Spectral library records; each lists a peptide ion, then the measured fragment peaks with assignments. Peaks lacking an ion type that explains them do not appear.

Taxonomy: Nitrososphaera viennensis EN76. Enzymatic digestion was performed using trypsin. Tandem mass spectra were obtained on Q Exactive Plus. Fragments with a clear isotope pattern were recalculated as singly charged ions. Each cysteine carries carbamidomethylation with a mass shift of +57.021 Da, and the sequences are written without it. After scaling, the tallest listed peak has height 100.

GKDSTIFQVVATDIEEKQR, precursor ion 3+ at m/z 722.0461
169.097 / 7 = b2-NH3;
171.112 / 2 = internal VA;
175.119 / 8 = y1;
186.124 / 26 = b2;
200.139 / 2 = internal QV-CO;
228.133 / 2 = internal QV;
261.158 / 2 = internal IF;
276.134 / 19 = internal FQ;
283.140 / 6 = b3-H2O;
284.125 / 2 = b3-NH3;
286.103 / 8 = internal DST-H2O;
301.150 / 13 = b3;
303.177 / 6 = y2;
304.112 / 2 = internal DST;
375.202 / 12 = internal FQV;
387.185 / 2 = internal EEK;
388.182 / 3 = b4;
389.217 / 8 = internal IFQ;
401.725 / 7 = y6(2+);
414.246 / 1 = y3-NH3;
417.199 / 6 = internal DSTI;
431.272 / 10 = y3;
439.224 / 4 = b8(2+);
489.233 / 3 = b5;
545.280 / 11 = y9(2+);
560.315 / 21 = y4;
584.305 / 9 = b6-H2O;
602.315 / 18 = b6;
689.358 / 33 = y5;
708.376 / 3 = y12(2+);
749.382 / 11 = b7;
802.440 / 25 = y6;
859.429 / 2 = b8-H2O;
877.439 / 29 = b8;
917.467 / 33 = y7;
959.484 / 2 = b9-NH3;
976.511 / 28 = b9;
990.001 / 3 = y17(2+);
1018.514 / 71 = y8;
1071.547 / 3 = y9-H2O;
1075.584 / 3 = b10;
1089.554 / 100 = y9;
1146.610 / 2 = b11;
1188.624 / 79 = y10;
1287.687 / 23 = y11;
1415.758 / 7 = y12;
1562.824 / 11 = y13
Match probability: 0.99

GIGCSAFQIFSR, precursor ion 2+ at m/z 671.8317
101.071 / 5 = Imm-Q;
120.081 / 8 = Imm-F;
133.043 / 17 = Imm-C(cam);
143.118 / 100 = a2;
171.113 / 34 = b2;
175.119 / 13 = y1;
190.064 / 8 = internal GC-CO;
218.059 / 15 = internal GC;
228.134 / 10 = b3;
245.125 / 2 = y2-NH3;
262.151 / 15 = y2;
276.135 / 2 = internal FQ;
287.080 / 2 = internal GCS-H2O;
305.090 / 2 = internal GCS;
319.107 / 3 = internal CSA;
409.219 / 26 = y3;
469.247 / 3 = y8-H2O(2+);
522.303 / 21 = y4;
558.270 / 1 = y9(2+);
633.340 / 2 = y5-NH3;
650.361 / 28 = y5;
797.431 / 55 = y6;
868.466 / 39 = y7;
937.487 / 2 = y8-H2O;
938.465 / 1 = y8-NH3;
955.498 / 73 = y8;
1115.532 / 11 = y9;
1155.518 / 1 = y10-NH3;
1172.550 / 61 = y10
Match probability: 0.99